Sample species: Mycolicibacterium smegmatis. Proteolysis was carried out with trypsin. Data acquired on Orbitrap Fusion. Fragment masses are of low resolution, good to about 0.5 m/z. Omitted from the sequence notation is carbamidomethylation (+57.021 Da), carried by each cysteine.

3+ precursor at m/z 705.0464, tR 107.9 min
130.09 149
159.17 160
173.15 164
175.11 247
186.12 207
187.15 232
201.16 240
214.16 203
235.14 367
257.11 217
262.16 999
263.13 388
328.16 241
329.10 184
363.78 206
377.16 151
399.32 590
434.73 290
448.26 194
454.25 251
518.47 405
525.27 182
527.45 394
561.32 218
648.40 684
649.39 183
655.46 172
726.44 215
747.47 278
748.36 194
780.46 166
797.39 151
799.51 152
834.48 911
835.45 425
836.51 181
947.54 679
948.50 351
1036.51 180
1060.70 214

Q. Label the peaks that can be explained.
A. 175.11 [y1], 262.16 [y2], 377.16 [y3], 448.26 [y4], 561.32 [y5], 648.40 [y6], 747.47 [y7], 834.48 [y8], 947.54 [y9], 1060.70 [y10], 655.46 [b6], 726.44 [b7], 363.78 [b7^2], 797.39 [b8], 399.32 [b8^2], 434.73 [b9^2], 527.45 [b11^2], 454.25 [b4-NH3], 525.27 [b5-NH3], 780.46 [b8-NH3], 1036.51 [b11-NH3], 518.47 [b11-H2O^2], 214.16 [a2], 328.16 [a3 or b6^2], 649.39 [y6 iso1], 835.45 [y8 iso1], 948.50 [y9 iso1]

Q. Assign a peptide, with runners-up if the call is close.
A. QLNDALAAANALLSVSLADSR
Reliability: almost certain
Runners-up: none found

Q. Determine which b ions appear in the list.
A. b6, b7, b8, b9 and b11.

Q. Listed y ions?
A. y1, y2, y3, y4, y5, y6, y7, y8, y9 and y10.